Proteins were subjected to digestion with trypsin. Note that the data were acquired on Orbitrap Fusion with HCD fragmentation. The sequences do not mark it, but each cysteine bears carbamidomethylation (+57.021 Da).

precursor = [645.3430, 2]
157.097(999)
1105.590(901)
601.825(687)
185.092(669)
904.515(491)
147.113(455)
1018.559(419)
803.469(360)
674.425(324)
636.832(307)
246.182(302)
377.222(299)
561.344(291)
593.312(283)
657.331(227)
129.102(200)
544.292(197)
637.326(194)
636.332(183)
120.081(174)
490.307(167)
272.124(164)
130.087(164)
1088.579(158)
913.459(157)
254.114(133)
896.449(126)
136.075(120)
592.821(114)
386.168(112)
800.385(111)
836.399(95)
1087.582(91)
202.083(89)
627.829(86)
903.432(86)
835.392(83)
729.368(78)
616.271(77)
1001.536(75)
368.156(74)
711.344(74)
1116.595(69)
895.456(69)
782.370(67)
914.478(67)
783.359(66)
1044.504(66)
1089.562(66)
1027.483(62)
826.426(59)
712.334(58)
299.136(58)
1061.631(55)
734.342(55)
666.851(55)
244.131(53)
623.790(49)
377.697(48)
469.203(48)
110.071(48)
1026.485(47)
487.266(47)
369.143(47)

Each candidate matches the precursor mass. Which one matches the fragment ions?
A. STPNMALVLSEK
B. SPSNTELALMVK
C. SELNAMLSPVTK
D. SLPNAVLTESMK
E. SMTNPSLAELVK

Choose B, SPSNTELALMVK. The b and y ion matches total 2 for A, 17 for B, 2 for C, 3 for D and 4 for E.

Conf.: very strong
Peak labels: 129.102: y1-H2O, 130.087: y1-NH3, 147.113: y1, 157.097: a2, 185.092: b2, 202.083: int(SN), 244.131: a3, 246.182: y2, 254.114: b3-H2O, 272.124: b3, 299.136: int(PSN), 368.156: b4-H2O, 369.143: b4-NH3, 377.222: y3, 386.168: b4, 469.203: b5-H2O, 490.307: y4, 544.292: y10-H2O 2+, 561.344: y5, 592.821: y11-H2O 2+, 593.312: y11-NH3 2+, 601.825: y11 2+, 636.332: precursor-H2O 2+, 636.832: precursor-NH3 2+, 674.425: y6, 782.370: b8-H2O, 783.359: b8-NH3, 800.385: b8, 803.469: y7, 895.456: b9-H2O, 904.515: y8, 913.459: b9, 1001.536: y9-NH3, 1018.559: y9, 1026.485: b10-H2O, 1027.483: b10-NH3, 1044.504: b10, 1087.582: y10-H2O, 1105.590: y10